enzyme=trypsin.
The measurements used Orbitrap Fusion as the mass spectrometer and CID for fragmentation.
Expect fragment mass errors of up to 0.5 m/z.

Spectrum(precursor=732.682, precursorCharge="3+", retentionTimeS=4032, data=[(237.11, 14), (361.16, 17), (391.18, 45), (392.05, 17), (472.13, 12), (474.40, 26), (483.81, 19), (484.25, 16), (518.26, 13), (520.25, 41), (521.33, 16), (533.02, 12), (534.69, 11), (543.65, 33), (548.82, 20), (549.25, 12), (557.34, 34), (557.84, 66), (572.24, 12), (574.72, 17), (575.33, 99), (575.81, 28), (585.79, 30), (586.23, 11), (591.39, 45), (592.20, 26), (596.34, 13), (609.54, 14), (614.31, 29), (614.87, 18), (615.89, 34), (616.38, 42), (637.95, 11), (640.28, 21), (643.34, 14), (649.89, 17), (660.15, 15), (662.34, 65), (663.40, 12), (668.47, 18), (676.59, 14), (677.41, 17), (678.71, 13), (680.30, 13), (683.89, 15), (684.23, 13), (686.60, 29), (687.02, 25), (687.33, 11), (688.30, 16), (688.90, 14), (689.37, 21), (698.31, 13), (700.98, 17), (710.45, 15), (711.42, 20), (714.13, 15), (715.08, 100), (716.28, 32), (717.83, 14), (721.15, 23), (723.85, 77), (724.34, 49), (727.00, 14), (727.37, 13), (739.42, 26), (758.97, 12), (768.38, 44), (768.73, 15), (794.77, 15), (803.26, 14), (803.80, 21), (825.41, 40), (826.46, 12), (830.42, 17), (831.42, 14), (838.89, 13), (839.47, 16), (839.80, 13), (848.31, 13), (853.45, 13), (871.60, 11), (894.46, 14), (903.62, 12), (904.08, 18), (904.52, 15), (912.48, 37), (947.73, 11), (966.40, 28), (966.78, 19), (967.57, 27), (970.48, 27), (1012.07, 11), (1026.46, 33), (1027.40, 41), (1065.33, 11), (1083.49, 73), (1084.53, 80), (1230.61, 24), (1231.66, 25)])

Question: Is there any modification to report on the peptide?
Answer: Negative.

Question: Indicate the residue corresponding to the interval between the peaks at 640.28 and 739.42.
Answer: The match is valine (V): gap 99.14, residue mass 99.07.

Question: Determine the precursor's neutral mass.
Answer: Subtract 1.00728 from the m/z and multiply the result by 3: 2195.024 Da.

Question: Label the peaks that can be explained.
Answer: 391.18 y3; 483.81 b10^2; 520.25 y4; 521.33 y4 iso1; 557.34 b11^2; 585.79 b12^2; 591.39 y5; 614.31 b13^2; 615.89 y12^2; 640.28 b6; 662.34 y6; 663.40 y6 iso1; 686.60 b15^2; 700.98 y14^2; 711.42 a7; 727.00 p-H2O^3; 739.42 b7; 825.41 y7; 826.46 y7 iso1; 838.89 b18^2; 853.45 b9; 894.46 y8-H2O or b19-H2O^2; 903.62 b19^2; 912.48 y8; 1026.46 y10; 1083.49 y11; 1230.61 y12

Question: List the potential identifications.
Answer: GNRPSQVGGIFGGGSYAAESER (firm)

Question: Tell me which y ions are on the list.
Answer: y3, y4, y5, y6, y7, y8, y10, y11, y12 and y14.

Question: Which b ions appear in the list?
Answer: b6, b7, b9, b10, b11, b12, b13, b15, b18 and b19.

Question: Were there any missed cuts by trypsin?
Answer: The peptide contains none.

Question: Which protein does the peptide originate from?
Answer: EF-hand domain-containing protein (AB1Y20_000058, A0AB34K3J8), residues 117 to 138.